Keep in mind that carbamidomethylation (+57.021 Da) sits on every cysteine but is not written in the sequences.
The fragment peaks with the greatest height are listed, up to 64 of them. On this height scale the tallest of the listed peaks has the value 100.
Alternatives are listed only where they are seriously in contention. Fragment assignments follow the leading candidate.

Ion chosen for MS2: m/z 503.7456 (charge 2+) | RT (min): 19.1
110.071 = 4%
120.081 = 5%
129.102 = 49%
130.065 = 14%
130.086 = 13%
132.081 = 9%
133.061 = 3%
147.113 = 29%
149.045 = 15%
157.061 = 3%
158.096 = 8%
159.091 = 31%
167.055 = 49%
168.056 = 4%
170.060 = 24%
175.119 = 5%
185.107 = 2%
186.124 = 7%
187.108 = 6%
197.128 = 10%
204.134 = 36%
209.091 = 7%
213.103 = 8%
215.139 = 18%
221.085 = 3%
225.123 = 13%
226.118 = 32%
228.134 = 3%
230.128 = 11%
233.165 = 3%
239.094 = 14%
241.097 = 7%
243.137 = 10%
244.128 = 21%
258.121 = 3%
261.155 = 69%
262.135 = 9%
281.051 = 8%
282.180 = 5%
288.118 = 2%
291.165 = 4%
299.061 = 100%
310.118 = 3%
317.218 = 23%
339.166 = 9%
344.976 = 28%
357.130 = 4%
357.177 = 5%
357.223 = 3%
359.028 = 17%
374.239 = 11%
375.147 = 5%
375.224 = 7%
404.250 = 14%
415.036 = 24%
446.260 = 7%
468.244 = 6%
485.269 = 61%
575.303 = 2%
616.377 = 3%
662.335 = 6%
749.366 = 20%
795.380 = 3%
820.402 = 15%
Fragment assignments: 147.113 y1 +K, 375.224 y3 +LD, 446.260 y4 +A, 575.303 y5 +E, 662.335 y6 +S, 749.366 y7 +S, 820.402 y8 +A, 258.121 b2 +WA, 129.102 y1-H2O, 130.086 y1-NH3, 244.128 y2-H2O, 230.128 a2, 159.091 W immonium
Match: WASSEALDK (very high, 99%)
Molecular formula: C44H67N11O16 | Calculated mass: 1005.4767 Da | Precursor error: -0.1 ppm | Backbone bonds with an ion: 7 of 8 | Neutral mass: 1005.477 Da | Order not shown by the fragments: L7-D8

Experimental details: Peptides were generated by digestion with trypsin. MS/MS on Q Exactive, fragmentation by HCD.